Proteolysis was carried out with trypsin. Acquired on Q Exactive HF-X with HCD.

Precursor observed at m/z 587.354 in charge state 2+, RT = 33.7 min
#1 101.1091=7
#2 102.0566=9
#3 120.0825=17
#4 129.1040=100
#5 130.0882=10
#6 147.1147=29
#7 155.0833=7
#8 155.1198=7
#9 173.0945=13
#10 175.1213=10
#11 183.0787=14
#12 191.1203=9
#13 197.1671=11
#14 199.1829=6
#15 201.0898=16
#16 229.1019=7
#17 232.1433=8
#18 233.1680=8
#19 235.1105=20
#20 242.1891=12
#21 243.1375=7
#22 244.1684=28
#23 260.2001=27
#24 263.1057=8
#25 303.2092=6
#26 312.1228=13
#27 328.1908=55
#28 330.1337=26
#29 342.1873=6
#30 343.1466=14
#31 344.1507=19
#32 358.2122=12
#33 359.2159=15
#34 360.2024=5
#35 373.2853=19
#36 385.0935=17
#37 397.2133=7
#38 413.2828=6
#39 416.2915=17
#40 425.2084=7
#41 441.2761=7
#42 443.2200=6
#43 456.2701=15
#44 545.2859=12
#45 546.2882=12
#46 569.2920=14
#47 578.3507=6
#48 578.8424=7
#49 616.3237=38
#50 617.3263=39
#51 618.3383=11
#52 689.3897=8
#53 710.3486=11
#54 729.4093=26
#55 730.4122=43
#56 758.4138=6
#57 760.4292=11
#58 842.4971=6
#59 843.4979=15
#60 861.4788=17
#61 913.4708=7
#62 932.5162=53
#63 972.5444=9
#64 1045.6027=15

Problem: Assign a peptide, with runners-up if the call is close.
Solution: KIATAASDLGVK (0.99)

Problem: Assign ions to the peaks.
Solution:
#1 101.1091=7 [a1+]
#2 102.0566=9 [?]
#3 120.0825=17 [?]
#4 129.1040=100 [y1-H2O+]
#5 130.0882=10 [y1-NH3+]
#6 147.1147=29 [y1+]
#7 155.0833=7 [?]
#8 155.1198=7 [?]
#9 173.0945=13 [?]
#10 175.1213=10 [?]
#11 183.0787=14 [?]
#12 191.1203=9 [?]
#13 197.1671=11 [?]
#14 199.1829=6 [?]
#15 201.0898=16 [?]
#16 229.1019=7 [?]
#17 232.1433=8 [?]
#18 233.1680=8 [?]
#19 235.1105=20 [?]
#20 242.1891=12 [b2+]
#21 243.1375=7 [?]
#22 244.1684=28 [?]
#23 260.2001=27 [?]
#24 263.1057=8 [?]
#25 303.2092=6 [y3+]
#26 312.1228=13 [?]
#27 328.1908=55 [?]
#28 330.1337=26 [?]
#29 342.1873=6 [?]
#30 343.1466=14 [?]
#31 344.1507=19 [?]
#32 358.2122=12 [?]
#33 359.2159=15 [?]
#34 360.2024=5 [?]
#35 373.2853=19 [?]
#36 385.0935=17 [?]
#37 397.2133=7 [?]
#38 413.2828=6 [?]
#39 416.2915=17 [y4+]
#40 425.2084=7 [?]
#41 441.2761=7 [?]
#42 443.2200=6 [?]
#43 456.2701=15 [?]
#44 545.2859=12 [?]
#45 546.2882=12 [?]
#46 569.2920=14 [?]
#47 578.3507=6 [precursor-H2O++]
#48 578.8424=7 [precursor-NH3++]
#49 616.3237=38 [?]
#50 617.3263=39 [?]
#51 618.3383=11 [?]
#52 689.3897=8 [y7+]
#53 710.3486=11 [?]
#54 729.4093=26 [?]
#55 730.4122=43 [?]
#56 758.4138=6 [b8+]
#57 760.4292=11 [y8+]
#58 842.4971=6 [?]
#59 843.4979=15 [?]
#60 861.4788=17 [y9+]
#61 913.4708=7 [?]
#62 932.5162=53 [y10+]
#63 972.5444=9 [?]
#64 1045.6027=15 [y11+]
Probably mixed in: EAEIIANAGQR/2 at m/z 586.31, with y1+ 175.12, b2+ 201.09, b3+ 330.13, y3+ 360.20, b4+ 443.22, y5+ 545.29, y6+ 616.32, y7+ 729.41, y8+ 842.50